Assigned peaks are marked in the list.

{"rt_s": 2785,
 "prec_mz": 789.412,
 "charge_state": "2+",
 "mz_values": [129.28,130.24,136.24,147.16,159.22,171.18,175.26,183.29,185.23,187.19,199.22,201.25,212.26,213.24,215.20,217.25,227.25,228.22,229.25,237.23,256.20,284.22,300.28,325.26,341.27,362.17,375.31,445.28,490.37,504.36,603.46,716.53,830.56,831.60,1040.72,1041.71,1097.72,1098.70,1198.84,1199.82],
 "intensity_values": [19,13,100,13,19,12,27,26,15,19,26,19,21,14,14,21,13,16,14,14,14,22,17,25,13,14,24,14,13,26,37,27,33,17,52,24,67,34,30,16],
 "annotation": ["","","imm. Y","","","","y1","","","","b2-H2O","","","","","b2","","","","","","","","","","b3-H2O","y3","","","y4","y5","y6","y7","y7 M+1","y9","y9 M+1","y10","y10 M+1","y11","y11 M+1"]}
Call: ESYTGPLNLVESIR, confident
Modified residues: none
Calculated monoisotopic mass: 1576.8097 Da
Backbone bonds with an ion: 10 of 13
Protein: DnaJ homolog l(2)tid, mitochondrial (LOC411359, A0A7M7KYZ0)
Species: Apis mellifera
Precursor neutral mass: 1576.809 Da

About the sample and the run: This sample is of Apis mellifera origin. Protein cleavage by trypsin. Spectra were recorded on Orbitrap Exploris 240 using HCD fragmentation. Fragment masses are of low resolution, good to about 0.5 m/z.